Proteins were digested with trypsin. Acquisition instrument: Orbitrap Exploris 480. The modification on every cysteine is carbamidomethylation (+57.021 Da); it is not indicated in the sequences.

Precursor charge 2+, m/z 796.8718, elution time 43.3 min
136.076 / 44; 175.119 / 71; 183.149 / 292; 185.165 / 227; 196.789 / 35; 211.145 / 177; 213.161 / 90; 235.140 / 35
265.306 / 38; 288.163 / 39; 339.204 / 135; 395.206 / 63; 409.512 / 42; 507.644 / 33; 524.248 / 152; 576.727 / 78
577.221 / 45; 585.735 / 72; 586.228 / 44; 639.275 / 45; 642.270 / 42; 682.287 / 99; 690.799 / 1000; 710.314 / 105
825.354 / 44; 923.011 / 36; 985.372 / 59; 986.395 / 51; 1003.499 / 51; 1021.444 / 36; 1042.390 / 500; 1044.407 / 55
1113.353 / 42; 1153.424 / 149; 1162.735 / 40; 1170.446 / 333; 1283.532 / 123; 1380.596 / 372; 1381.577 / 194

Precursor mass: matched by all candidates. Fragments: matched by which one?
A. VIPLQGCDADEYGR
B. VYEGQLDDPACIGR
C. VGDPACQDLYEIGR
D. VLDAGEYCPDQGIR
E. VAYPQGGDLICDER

Answer: A (VIPLQGCDADEYGR).

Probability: 0.99
Interpreted peaks: y1 175.12 | y3 395.21 | y4 524.25 | y5 639.28 | y6 710.31 | y8 985.37 | y9 1042.39 | y10 1170.45 | y10++ 585.74 | y11 1283.53 | y11++ 642.27 | y12 1380.60 | y12++ 690.80 | b2 213.16 | y10-NH3 1153.42 | y10-H2O++ 576.73 | y10-NH3++ 577.22 | y12-NH3++ 682.29 | a2 185.17 | int. IP-CO 183.15 | int. IP 211.15 | int. PLQ 339.20 | Y immonium 136.08